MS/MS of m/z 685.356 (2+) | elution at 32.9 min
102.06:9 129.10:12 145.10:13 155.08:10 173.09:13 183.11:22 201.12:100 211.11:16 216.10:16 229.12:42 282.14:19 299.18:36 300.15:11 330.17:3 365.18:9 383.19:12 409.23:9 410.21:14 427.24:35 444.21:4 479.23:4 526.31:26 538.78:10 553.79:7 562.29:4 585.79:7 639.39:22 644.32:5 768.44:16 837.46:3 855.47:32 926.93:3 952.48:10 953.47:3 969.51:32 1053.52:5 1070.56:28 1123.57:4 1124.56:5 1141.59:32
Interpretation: EVATNSELVQSGK[Label:13C(6)15N(2)]
Reliability: high, 99%
Modifications: a heavy SILAC label on K13; Calculated monoisotopic mass: 1368.6976 Da; Backbone bonds with an ion: 9 of 12; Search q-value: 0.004; Order not fixed by the main ion series: E1-V2, S11-K13
Labelled peaks: {"a1": 102.06, "int AT-28": 145.10, "int AT-18": 155.08, "int AT": 173.09, "a2": 201.12, "b2-18": 211.11, "int TN": 216.10, "b2": 229.12, "b3-18": 282.14, "y3": 299.18, "b3": 300.15, "int SEL": 330.17, "b4-18": 383.19, "y4-18": 409.23, "y4-17": 410.21, "y4": 427.24, "int NSEL": 444.21, "y5": 526.31, "y11-18^2": 562.29, "y6": 639.39, "y7": 768.44, "y8-18": 837.46, "y8": 855.47, "y9-17": 952.48, "y9": 969.51, "b10-18": 1053.52, "y10": 1070.56, "y11-17": 1124.56, "y11": 1141.59}

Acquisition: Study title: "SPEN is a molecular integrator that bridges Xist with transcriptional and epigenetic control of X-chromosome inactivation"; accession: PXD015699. Species: Mus musculus. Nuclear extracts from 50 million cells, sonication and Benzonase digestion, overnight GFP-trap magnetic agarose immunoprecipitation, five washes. Sample conditions: material: nuclear extract; extract: GFP-trap immunoprecipitate. The digestion used trypsin. Spectra were recorded on Q Exactive HF-X using HCD fragmentation.